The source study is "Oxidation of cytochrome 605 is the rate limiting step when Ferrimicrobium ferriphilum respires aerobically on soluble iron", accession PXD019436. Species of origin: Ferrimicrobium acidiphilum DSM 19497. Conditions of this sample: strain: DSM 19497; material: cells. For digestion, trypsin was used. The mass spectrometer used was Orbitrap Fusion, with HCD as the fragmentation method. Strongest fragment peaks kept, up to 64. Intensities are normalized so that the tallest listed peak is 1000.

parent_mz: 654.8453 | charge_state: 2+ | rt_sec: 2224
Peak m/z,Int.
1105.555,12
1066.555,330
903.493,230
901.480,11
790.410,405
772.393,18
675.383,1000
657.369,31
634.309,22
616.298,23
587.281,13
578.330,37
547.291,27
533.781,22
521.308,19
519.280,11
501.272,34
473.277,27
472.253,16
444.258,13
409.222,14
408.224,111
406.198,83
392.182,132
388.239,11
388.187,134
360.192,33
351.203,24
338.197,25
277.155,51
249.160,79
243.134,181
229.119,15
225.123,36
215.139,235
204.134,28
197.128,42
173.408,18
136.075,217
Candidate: ELYLDPGIGFGK
How sure: confident
Mods: none; Bond coverage: 9 of 11
Matched peaks: 204.134: y2, 351.203: y3, 408.224: y4, 521.308: y5, 578.330: y6, 675.383: y7, 338.197: y7++, 790.410: y8, 903.493: y9, 1066.555: y10, 533.781: y10++, 243.134: b2, 406.198: b3, 519.280: b4, 634.309: b5, 1105.555: b10, 772.393: y8-H2O, 225.123: b2-H2O, 388.187: b3-H2O, 501.272: b4-H2O, 616.298: b5-H2O, 215.139: a2, 229.119: int LD, 249.160: int LY-CO, 277.155: int LY, 392.182: int YLD, 472.253: int PGIGF, 136.075: imm Y